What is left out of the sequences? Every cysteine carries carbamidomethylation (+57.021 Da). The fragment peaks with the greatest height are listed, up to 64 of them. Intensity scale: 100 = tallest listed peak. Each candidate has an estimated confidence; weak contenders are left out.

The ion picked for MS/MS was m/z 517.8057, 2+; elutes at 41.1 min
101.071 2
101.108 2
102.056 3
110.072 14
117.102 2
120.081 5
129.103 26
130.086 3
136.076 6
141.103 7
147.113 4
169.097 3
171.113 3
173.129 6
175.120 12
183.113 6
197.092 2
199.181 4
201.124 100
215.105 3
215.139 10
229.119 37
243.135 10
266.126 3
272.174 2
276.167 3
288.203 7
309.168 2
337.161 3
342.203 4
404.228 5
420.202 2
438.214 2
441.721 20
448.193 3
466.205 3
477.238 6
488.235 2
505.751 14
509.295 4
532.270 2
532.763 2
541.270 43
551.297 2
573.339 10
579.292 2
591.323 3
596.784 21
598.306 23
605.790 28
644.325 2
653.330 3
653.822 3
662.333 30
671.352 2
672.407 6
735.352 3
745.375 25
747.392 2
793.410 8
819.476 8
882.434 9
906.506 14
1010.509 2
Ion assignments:
ion	m/z
y8	906.506
y1	175.120
y5	573.339
y7	819.476
y2	288.203
y6	672.407
imm. F	120.081
p-NH3^2	509.295
imm. E	102.056
a1	101.108
Plausible peptides: {"KSFVGVELR": "90%"}
Modified residues: none; Chemical formula: C47H79N13O13; Calculated mass: 1033.5920 Da; Error: +4.7 ppm; Intensity explained: 11%; Cleavages seen: 6 of 8; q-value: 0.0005; Neutral mass: 1033.597 Da; Residues the ladder does not order: G5-E7

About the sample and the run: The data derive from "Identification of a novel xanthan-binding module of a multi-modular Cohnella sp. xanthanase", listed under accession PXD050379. Sample organism: Cohnella sp. Recorded for this sample: strain: 56 VKM B-36720; genome: JAZDQE000000000; material: culture supernatant (secretome); extract: in-gel tryptic digest. The sample was digested using trypsin. Instrument = Q Exactive HF; fragmentation = HCD.